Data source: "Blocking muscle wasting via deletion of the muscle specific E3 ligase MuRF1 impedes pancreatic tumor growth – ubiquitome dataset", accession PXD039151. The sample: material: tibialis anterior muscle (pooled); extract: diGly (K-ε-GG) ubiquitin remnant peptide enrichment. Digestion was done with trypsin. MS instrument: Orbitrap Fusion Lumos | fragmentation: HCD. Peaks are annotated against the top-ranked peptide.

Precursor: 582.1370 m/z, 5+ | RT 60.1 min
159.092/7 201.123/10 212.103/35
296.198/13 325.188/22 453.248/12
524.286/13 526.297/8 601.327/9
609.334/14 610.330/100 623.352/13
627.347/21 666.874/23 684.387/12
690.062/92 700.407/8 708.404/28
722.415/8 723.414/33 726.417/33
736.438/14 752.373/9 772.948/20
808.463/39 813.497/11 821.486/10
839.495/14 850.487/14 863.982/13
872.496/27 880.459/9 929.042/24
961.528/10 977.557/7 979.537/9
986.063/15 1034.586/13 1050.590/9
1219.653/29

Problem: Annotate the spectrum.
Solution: y(6) at 752.37, y(7) at 880.46, y(9) at 1219.65, y(9)^2 at 610.33, y(10)^2 at 666.87, y(11)^2 at 723.41, y(12)^2 at 772.95, y(13)^2 at 808.46, y(14)^2 at 872.50, y(15)^2 at 929.04, y(16)^2 at 986.06, y(17)^2 at 1034.59, y(17)^3 at 690.06, b(2) at 201.12, b(7) at 627.35, b(8) at 726.42, b(9) at 839.50, b(11) at 1050.59, y(9)-H2O^2 at 601.33, y(14)-NH3^2 at 863.98, y(16)-NH3^2 at 977.56, b(3)-H2O at 296.20, b(7)-H2O at 609.33, b(8)-H2O at 708.40, b(9)-H2O at 821.49, int. PN at 212.10, int. LPN at 325.19, int. PNIQ at 453.25, int. PNIQA at 524.29, int. PNIQAV at 623.35

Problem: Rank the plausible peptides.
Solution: VTIAQGGVLPNIQAVLLPK[+114.0429]KTETHHK
Assignment confidence: probable, 90%
Lower-ranked matches: VTIAQGGVLPNIQAVLLPKK[+114.0429]TETHHK (unlikely, 5%)
The doubt is over which residue is modified.

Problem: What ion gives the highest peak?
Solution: m/z 610.330 is y(9)^2: the last 9 residues (PKKTETHHK), charge 2+.

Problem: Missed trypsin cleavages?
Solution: Cleavage did not occur after K20; the total is 1.